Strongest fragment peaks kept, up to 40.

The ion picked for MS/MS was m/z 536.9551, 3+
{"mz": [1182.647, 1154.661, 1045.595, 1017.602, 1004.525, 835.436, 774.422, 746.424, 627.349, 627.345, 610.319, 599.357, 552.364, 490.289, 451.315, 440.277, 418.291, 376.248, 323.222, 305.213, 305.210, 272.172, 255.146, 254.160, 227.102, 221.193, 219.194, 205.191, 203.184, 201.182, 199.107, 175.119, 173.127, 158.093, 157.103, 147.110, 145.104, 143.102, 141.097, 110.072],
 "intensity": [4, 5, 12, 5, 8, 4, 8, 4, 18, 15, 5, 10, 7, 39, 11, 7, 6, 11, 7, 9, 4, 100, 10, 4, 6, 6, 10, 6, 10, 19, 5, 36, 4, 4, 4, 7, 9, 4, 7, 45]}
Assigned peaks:
175.119 y(1) +R
272.172 y(2) +P
835.436 y(7)
376.248 b(1) +(itraq8)-A
490.289 b(2) +N
627.349 b(3) +H
774.422 b(4) +F
158.093 y(1)-NH3
254.160 y(2)-H2O
255.146 y(2)-NH3
610.319 b(3)-NH3
1004.525 b(6)-H2O
599.357 a(3)
746.424 a(4)
110.072 Imm-H
305.213 whole tag
Best hit: (itraq8)-ANHFFTVTDPR
Estimated confidence: confident
Other possibilities: -
Modified residues: an iTRAQ 8-plex tag on the N-terminus
Theoretical neutral mass: 1607.8363 Da
Explained intensity: 64%
Backbone bonds with an ion: 6 of 10
Taxon: Homo sapiens
Observed mass: 1607.843 Da
Residues the ladder does not order: F5-D9

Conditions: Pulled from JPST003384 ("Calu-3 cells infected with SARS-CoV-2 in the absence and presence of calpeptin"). The sample comes from Homo sapiens. Conditions of this sample: strain: Calu-3; material: cells. Peptides were produced with trypsin as the protease. Acquisition was done on TripleTOF 5600.